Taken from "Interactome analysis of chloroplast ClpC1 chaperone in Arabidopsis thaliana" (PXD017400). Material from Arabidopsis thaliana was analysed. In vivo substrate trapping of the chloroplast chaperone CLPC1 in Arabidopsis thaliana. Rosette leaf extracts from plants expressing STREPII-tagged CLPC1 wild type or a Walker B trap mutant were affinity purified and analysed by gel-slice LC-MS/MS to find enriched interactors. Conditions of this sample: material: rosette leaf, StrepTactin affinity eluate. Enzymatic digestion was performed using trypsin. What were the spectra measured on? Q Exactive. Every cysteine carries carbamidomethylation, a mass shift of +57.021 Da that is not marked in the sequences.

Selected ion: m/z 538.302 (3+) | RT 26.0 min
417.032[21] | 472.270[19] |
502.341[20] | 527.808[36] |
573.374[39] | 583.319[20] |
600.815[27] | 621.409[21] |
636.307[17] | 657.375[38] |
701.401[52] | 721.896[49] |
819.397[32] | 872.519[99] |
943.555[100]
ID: AVELEQAGLEAVQKK
Conf.: 90%
Could also be: n/a
Formula: C70H121N19O24
Bond coverage: 5 of 14
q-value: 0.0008
Observed mass: 1611.884 Da
Marked peaks:
* 573.37 = y5
* 872.52 = y8
* 943.56 = y9
* 657.38 = y12^2
* 721.90 = y13^2